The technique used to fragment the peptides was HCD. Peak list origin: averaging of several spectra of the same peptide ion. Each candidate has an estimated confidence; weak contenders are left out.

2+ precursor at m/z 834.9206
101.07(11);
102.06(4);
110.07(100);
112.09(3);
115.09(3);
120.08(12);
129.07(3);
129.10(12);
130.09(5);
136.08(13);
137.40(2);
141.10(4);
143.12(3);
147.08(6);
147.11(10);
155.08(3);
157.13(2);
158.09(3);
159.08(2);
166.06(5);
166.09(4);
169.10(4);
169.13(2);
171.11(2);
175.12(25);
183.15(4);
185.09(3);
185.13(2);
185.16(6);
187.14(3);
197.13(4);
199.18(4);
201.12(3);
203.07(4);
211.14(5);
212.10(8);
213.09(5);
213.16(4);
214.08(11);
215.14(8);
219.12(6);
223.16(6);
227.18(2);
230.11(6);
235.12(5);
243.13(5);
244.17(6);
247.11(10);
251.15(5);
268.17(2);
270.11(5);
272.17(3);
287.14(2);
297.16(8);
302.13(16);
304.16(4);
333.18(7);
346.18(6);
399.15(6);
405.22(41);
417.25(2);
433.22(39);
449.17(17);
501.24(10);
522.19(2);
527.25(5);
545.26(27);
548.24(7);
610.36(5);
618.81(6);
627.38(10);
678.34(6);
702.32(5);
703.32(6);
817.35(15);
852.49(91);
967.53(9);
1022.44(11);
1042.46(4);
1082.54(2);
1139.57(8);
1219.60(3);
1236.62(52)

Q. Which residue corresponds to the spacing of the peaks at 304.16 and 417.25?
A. The residue matching the gap of 113.09 is leucine or isoleucine (L/I), residue mass 113.08.

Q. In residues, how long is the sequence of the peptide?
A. 15 residues.

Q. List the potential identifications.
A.
  Q[Gln->pyro-Glu]AIHPGDDPQPLIER	0.99

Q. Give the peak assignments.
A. immonium Q = 101.07, immonium E = 102.06, immonium H = 110.07, immonium R-NH3 = 112.09, a2 = 155.08, AI-CO internal = 157.13, y1-NH3 = 158.09, y1 = 175.12, PL-CO internal = 183.15, DP-CO internal = 185.09, AI internal = 185.13, LI-CO internal = 199.18, PL internal = 211.14, DP internal = 213.09, IE-CO internal = 215.14, IH-CO internal = 223.16, LI internal = 227.18, HP internal = 235.12, IE internal = 243.13, IH internal = 251.15, a3 = 268.17, PGD internal = 270.11, y2-NH3 = 287.14, y2 = 304.16, a4 = 405.22, y3 = 417.25, b4 = 433.22, y5-NH3 = 610.36, y11++ = 618.81, y5 = 627.38, y12-H2O++ = 678.34, b7 = 702.32, b8 = 817.35, y7 = 852.49, y8 = 967.53, b10 = 1042.46, y9 = 1082.54, y10 = 1139.57, y11-NH3 = 1219.60, y11 = 1236.62